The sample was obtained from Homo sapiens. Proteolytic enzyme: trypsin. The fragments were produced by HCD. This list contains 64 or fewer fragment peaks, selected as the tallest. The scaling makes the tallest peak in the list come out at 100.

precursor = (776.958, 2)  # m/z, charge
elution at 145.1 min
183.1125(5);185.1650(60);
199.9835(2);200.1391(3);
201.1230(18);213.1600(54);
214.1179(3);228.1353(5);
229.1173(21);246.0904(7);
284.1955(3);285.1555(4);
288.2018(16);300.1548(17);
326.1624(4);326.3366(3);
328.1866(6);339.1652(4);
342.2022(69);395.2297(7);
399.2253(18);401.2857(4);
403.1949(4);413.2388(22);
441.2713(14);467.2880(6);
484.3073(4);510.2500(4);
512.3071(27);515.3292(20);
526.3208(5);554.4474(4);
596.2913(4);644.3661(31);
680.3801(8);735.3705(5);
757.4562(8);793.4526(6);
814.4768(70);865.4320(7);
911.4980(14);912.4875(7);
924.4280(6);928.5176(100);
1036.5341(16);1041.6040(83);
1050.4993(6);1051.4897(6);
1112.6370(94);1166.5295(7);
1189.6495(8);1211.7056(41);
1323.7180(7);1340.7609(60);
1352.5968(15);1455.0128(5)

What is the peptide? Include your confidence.
IVQ(deam)VALNGLENILR
ID confidence: secure
Close rivals: none

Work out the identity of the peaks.
185.1650 (a2); 200.1391 (internal-LN-CO); 201.1230 (internal-VQ(deam)-CO); 213.1600 (b2); 228.1353 (internal-LN); 229.1173 (internal-VQ(deam)); 284.1955 (internal-VAL); 285.1555 (internal-LNG); 288.2018 (y2); 300.1548 (internal-Q(deam)VA); 328.1866 (internal-VQ(deam)V); 342.2022 (b3); 399.2253 (y7-NH3++); 401.2857 (y3); 413.2388 (internal-Q(deam)VAL); 441.2713 (b4); 512.3071 (b5); 515.3292 (y4); 644.3661 (y5); 757.4562 (y6); 814.4768 (y7); 911.4980 (y8-NH3); 928.5176 (y8); 1041.6040 (y9); 1112.6370 (y10); 1211.7056 (y11); 1323.7180 (y12-NH3); 1340.7609 (y12)